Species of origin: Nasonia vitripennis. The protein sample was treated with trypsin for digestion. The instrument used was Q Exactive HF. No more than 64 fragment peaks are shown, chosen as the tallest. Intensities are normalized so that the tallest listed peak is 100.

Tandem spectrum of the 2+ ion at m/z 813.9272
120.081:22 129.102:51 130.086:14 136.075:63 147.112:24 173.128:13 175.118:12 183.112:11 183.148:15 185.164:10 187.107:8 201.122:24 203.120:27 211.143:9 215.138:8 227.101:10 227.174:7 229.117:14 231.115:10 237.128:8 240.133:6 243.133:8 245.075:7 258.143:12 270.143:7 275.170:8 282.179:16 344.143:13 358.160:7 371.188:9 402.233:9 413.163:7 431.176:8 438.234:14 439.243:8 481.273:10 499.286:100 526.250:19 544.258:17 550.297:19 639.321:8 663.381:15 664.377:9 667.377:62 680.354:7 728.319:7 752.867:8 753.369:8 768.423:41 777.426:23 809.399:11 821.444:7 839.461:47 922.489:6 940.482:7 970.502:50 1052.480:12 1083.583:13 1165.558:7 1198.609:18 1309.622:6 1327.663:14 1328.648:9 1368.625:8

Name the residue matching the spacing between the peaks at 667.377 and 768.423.
Gap of 101.046 observed, consistent with residue mass 101.048 for threonine (T).

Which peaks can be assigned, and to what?
129.102 y(1)-H2O, 130.086 y(1)-NH3, 147.112 y(1), 173.128 a(2), 183.112 b(2)-H2O, 187.107 internal SV, 201.122 b(2), 229.117 internal VE, 245.075 internal ED, 270.143 internal ATP, 282.179 b(3)-H2O, 344.143 internal VED, 358.160 internal EDL, 402.233 y(4), 431.176 internal SVED, 481.273 y(5)-H2O, 499.286 y(5), 526.250 b(5)-H2O, 544.258 b(5), 667.377 y(7), 768.423 y(8), 821.444 y(9)-H2O, 839.461 y(9), 970.502 y(10), 1083.583 y(11), 1198.609 y(12), 1327.663 y(13)

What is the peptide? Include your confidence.
1) ISVEDLMATPAPPSAK, probability 0.99
Likely interfering peptide: HVAELLNYESDDQLEELYQK, 3+, precursor 812.72. Ions: 275.170 y(2), 438.234 y(3), 550.297 b(5), 663.381 b(6), 777.426 b(7), 809.399 y(6), 922.489 y(7), 940.482 b(8)